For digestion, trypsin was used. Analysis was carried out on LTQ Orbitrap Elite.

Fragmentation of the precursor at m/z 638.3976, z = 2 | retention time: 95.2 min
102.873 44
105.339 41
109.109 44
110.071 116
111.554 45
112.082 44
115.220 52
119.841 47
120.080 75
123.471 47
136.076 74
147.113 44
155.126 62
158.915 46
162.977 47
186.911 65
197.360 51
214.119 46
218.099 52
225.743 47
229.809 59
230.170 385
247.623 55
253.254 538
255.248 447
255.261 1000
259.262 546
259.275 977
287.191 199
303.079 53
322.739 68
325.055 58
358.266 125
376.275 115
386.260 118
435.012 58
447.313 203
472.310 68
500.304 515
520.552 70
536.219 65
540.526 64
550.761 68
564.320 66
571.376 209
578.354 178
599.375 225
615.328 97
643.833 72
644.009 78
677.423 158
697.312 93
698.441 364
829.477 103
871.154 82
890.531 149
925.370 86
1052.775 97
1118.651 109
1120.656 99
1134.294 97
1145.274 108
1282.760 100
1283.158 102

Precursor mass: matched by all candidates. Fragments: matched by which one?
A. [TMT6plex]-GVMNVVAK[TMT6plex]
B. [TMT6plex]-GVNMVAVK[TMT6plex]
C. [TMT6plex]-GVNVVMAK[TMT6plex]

[TMT6plex]-GVNVVMAK[TMT6plex] (C). Matches (b and y ions) = 6 for A, 5 for B and 11 for C.

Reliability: 0.99
Fragment matches:
376.275,y1
447.313,y2
578.354,y3
677.423,y4
890.531,y6
287.191,b1
386.260,b2
500.304,b3
599.375,b4
698.441,b5
829.477,b6
358.266,a2
472.310,a3
571.376,a4
230.170,tag ion